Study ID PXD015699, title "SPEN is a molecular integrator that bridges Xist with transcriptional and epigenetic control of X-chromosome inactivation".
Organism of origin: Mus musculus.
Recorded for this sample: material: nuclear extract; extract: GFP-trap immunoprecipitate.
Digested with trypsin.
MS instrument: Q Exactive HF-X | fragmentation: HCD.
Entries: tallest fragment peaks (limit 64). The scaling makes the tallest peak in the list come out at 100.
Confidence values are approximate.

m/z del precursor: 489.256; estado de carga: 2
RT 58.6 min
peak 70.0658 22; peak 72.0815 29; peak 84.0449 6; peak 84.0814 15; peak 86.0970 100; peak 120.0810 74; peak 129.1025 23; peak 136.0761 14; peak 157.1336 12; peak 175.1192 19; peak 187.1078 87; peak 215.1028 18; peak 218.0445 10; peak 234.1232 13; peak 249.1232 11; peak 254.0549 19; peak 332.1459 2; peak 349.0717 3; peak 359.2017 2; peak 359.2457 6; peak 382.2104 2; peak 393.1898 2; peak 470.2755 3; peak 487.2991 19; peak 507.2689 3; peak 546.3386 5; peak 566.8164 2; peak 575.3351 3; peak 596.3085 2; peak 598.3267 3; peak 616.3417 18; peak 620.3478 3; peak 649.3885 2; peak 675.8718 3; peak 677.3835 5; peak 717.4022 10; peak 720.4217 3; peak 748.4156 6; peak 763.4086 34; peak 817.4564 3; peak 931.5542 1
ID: DVFEQLAR
Estimated confidence: secure, 99%
Mods: none
Elemental formula: C43H68N12O14
Calculated monoisotopic mass: 976.4978 Da
Bond coverage: 4 of 7
Protein: DNA replication licensing factor MCM3 (Mcm3, P25206)
Species: Mus musculus
Residues the ladder does not order: D1-V2, Q5-A7
Marked peaks: 72.0815 is V immonium; 84.0449 is E-H2O immonium; 86.0970 is L/I immonium; 120.0810 is F immonium; 175.1192 is y1; 187.1078 is a2; 215.1028 is b2; 382.2104 is y6++; 470.2755 is y4-NH3; 487.2991 is y4; 598.3267 is y5-H2O; 616.3417 is y5; 763.4086 is y6